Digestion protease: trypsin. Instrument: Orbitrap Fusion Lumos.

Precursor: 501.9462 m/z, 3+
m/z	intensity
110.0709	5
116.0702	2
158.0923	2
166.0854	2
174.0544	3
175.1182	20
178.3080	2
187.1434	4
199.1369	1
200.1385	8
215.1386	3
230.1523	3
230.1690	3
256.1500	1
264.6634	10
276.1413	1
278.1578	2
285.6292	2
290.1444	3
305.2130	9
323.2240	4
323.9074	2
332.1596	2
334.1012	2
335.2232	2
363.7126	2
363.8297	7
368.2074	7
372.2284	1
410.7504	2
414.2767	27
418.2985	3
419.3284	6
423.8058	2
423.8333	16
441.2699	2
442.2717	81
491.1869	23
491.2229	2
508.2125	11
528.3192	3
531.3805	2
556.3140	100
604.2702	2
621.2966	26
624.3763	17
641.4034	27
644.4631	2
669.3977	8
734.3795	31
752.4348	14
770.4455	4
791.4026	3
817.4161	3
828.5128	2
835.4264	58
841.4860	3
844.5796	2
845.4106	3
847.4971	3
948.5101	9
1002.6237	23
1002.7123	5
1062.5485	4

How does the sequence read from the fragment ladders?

The precursor ion (m/z 501.9462, charge 3+) has a neutral mass of 1502.817 Da.

Beginning at water plus a proton (19.018), read the y ions from the C-terminus:
y1 175.1182: +156.1004 = R
y2 290.1444: +115.0262 = D
y? 508.2125: +218.0681 = possibly A + M(+15.99), or M + S (order not shown)
y? 621.2966: +113.0841 = L/I
y? 734.3795: +113.0829 = L/I
y? 835.4264: +101.0469 = T
y? 948.5101: +113.0837 = L/I
y? 1062.5485: +114.0384 = N
Whole peptide (MH+) minus the last y ion: 441.28 = H with the terminal +304.21

b ladder, starting at 1.007 for a proton, read from the N-terminus:
b1 442.2717: +441.2644 = H with the terminal +304.21
b2 556.3140: +114.0423 = N
b3 669.3977: +113.0837 = L/I
b4 770.4455: +101.0478 = T

Sequence with mass gaps: (tmtpro)-HNLTLL<218.0681>DR. L is written for L/I.

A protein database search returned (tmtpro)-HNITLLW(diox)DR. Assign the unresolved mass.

Gap 218.0681 -> W(diox) (218.069)
The peptide's calculated mass is 1502.817 Da.

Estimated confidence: 90%
Interpreted peaks:
- 556.3140: b2
- 442.2717: b1
- 835.4264: y6
- 734.3795: y5
- 641.4034: a3
- 414.2767: a1
- 621.2966: y4
- 491.1869: y3-NH3
- 175.1182: y1
- 752.4348: b4-H2O
- 508.2125: y3
- 305.2130: cleaved tag
- 948.5101: y7
- 669.3977: b3
- 110.0709: imm(H)
- 770.4455: b4
- 187.1434: int. IT-CO
- 1062.5485: y8
- 290.1444: y2
- 817.4161: y6-H2O
- 528.3192: a2
- 215.1386: int. IT
- 604.2702: y4-NH3
- 158.0923: y1-NH3
- 332.1596: int. LW(diox)
- 334.1012: int. W(diox)D